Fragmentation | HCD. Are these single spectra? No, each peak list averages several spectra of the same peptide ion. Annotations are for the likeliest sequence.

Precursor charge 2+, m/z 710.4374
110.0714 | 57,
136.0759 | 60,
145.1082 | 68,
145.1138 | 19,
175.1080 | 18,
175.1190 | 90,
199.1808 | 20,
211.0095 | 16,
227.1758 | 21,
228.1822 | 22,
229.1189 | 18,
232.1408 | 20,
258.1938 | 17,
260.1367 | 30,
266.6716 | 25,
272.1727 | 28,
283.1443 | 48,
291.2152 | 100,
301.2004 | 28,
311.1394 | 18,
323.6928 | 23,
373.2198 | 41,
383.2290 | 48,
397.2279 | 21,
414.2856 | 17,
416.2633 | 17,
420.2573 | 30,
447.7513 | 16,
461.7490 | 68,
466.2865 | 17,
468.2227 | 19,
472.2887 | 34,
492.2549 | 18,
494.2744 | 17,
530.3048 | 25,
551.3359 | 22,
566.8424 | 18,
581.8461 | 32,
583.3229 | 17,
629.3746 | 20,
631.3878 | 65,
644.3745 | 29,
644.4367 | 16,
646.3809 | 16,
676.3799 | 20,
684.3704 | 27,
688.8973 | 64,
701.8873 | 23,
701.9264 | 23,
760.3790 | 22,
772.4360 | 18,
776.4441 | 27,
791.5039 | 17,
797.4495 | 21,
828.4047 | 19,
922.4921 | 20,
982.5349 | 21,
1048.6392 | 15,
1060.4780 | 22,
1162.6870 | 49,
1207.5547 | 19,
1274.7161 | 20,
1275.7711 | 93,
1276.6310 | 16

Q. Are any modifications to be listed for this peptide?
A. Modified: yes (an iTRAQ 4-plex tag on the N-terminus and an iTRAQ 4-plex tag on K3).

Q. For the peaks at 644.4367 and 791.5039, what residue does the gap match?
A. The spacing of 147.0672 matches phenylalanine (F), whose residue mass is 147.0684.

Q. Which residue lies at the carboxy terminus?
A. Arginine [R].

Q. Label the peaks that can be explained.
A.
  175.1190 y1
  416.2633 y3
  530.3048 y4
  629.3746 y5
  776.4441 y6
  1048.6392 y7
  1162.6870 y8
  581.8461 y8++
  258.1938 b1
  644.4367 b3
  791.5039 b4
  566.8424 b7++
  701.9264 prec-NH3++
  145.1082 intact tag

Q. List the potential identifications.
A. [iTRAQ4plex]-INK[iTRAQ4plex]FVNQLR
Confidence: 99%

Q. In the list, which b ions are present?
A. b1, b3, b4 and b7.

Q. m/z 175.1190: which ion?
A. Peak at m/z 175.1190, assigned y1: the last residue (R), charge 1+.